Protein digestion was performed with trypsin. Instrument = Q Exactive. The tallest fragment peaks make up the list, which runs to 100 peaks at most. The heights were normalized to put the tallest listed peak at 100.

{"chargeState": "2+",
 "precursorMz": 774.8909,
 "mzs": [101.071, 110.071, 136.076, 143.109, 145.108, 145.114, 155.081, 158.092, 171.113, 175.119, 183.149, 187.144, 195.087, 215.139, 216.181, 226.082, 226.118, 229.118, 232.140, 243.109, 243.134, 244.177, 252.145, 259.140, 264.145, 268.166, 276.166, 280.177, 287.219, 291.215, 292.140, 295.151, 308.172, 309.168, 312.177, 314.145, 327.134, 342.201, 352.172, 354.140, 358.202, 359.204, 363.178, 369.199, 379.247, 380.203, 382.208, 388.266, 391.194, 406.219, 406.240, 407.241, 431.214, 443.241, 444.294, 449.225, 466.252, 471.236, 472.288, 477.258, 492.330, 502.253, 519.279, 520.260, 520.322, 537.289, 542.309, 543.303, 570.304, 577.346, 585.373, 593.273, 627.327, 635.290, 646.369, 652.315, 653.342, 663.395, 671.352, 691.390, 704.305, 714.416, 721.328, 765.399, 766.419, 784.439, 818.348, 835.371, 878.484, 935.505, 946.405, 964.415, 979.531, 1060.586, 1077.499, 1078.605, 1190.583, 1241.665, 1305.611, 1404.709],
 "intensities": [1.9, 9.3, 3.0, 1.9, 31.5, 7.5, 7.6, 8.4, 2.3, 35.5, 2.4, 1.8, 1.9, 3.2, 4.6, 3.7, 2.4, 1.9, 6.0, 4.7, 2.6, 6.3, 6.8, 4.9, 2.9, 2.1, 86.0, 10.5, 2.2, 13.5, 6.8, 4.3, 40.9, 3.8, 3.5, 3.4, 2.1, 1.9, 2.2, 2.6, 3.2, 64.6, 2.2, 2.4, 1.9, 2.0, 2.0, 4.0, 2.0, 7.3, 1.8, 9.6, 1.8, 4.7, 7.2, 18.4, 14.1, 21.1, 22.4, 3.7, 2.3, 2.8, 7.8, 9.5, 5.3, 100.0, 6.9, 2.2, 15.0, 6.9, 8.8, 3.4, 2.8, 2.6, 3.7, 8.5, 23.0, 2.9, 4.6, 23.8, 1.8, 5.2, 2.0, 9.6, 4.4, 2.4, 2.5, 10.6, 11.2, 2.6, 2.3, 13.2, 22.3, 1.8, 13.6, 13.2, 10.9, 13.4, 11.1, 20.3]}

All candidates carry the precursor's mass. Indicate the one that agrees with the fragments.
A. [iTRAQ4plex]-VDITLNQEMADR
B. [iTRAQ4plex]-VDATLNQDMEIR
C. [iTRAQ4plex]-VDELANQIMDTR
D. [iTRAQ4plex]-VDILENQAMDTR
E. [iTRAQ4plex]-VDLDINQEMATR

The answer is [iTRAQ4plex]-VDILENQAMDTR, option D.

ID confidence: 0.99
Peak identities: immonium Q = 101.071, intact tag = 145.108, y1-NH3 = 158.092, y1 = 175.119, a1 = 216.181, b1 = 244.177, y2-NH3 = 259.140, y2 = 276.166, internal NQA = 314.145, internal DIL = 342.201, b2 = 359.204, y3 = 391.194, a3 = 444.294, b3 = 472.288, b4 = 585.373, y5 = 593.273, y6-NH3 = 704.305, b5 = 714.416, y6 = 721.328, y7-NH3 = 818.348, y7 = 835.371, y8-H2O = 946.405, y8 = 964.415, y9 = 1077.499, y10 = 1190.583, y11 = 1305.611